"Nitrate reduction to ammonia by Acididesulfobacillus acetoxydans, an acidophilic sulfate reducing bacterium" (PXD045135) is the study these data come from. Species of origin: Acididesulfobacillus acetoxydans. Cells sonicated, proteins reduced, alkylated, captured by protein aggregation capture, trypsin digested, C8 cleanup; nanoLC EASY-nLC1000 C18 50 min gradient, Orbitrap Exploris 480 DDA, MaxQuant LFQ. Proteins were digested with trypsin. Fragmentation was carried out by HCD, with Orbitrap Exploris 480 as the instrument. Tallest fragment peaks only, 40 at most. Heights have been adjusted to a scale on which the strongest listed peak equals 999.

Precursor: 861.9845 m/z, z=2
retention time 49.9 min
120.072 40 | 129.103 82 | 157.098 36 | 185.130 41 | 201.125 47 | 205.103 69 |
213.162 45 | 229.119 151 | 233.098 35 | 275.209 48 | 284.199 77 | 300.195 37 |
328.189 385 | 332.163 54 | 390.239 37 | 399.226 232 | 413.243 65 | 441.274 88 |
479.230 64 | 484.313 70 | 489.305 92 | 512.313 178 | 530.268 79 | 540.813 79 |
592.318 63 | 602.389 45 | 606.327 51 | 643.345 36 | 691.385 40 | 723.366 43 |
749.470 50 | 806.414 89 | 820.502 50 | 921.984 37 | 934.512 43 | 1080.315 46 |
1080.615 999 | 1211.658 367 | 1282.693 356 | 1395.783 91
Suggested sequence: LDVLAMPYAFIVDKK, probability 0.99
Molecular formula: C82H131N17O21S
Calculated mass: 1721.9426 Da
Precursor mass error: +6.9 ppm
Intensity explained: 87%
Organism: Acididesulfobacillus acetoxydans
Cleavage: one end was not made by the enzyme
Peak assignments:
y1-H2O: 129.103
internal LA: 185.130
a2: 201.125
internal VL: 213.162
b2: 229.119
y2: 275.209
internal VLA: 284.199
a3: 300.195
b3: 328.189
internal PYA: 332.163
y3: 390.239
internal DVLA: 399.226
b4: 441.274
internal PYAF: 479.230
a5: 484.313
y4: 489.305
b5: 512.313
y9^2+: 540.813
internal PYAFI: 592.318
y5: 602.389
y10^2+: 606.327
b6: 643.345
internal PYAFIV: 691.385
y6: 749.470
y7: 820.502
y9: 1080.615
y10: 1211.658
y11: 1282.693
y12: 1395.783